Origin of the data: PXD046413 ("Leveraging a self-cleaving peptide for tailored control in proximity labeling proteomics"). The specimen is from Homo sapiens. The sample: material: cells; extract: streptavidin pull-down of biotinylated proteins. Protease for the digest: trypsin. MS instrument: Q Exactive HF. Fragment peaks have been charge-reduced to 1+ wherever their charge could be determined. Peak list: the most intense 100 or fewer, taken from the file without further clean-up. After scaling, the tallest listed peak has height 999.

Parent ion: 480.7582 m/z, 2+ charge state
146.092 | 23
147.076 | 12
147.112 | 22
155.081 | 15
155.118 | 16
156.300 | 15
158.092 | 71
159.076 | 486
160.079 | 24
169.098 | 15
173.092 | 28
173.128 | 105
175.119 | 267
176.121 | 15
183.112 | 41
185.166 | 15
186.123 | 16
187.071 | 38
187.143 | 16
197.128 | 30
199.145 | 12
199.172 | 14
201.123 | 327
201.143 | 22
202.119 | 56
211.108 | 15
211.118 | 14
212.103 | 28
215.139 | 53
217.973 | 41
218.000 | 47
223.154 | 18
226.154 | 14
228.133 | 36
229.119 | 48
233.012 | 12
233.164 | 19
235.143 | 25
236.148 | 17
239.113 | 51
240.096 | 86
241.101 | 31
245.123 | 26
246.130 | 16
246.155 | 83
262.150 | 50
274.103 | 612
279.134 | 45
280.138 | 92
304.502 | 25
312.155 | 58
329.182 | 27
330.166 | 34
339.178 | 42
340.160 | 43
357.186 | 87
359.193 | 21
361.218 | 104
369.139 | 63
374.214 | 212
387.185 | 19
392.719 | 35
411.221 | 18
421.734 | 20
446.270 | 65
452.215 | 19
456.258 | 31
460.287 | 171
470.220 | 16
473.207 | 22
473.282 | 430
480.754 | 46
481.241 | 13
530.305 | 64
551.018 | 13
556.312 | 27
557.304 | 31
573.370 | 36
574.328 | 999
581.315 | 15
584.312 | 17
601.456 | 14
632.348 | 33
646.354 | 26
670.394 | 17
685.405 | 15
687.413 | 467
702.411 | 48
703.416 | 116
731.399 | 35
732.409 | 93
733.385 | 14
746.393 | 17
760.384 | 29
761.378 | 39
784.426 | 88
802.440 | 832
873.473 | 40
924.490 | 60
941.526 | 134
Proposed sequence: SADLTVQAR
Estimated confidence: high, 99%
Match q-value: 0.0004
Protein's organism: Homo sapiens
Observed mass: 959.502 Da
Cleavage: one end was not made by the enzyme
Order taken from the database: none
Matched peaks:
m/z 574.328: y5
m/z 802.440: y7
m/z 274.103: b3
m/z 159.076: b2
m/z 687.413: y6
m/z 473.282: y4
m/z 201.123: internal TV
m/z 175.119: y1
m/z 374.214: y3
m/z 173.128: internal TV-28
m/z 784.426: y7-18
m/z 357.186: y3-17
m/z 246.155: y2
m/z 158.092: y1-17
m/z 312.155: internal DLT-18
m/z 215.139: internal LT
m/z 229.119: internal DL
m/z 480.754: precursor^2
m/z 183.112: internal TV-18
m/z 873.473: y8
m/z 187.071: internal AD
m/z 228.133: internal VQ
m/z 392.719: y7-18^2
m/z 330.166: internal DLT
m/z 557.304: y5-17
m/z 456.258: y4-17
m/z 197.128: internal LT-18
m/z 329.182: internal TVQ
m/z 160.079: b2 13C
m/z 359.193: a4
m/z 387.185: b4
m/z 470.220: b5-18
m/z 187.143: internal LT-28
m/z 176.121: y1 13C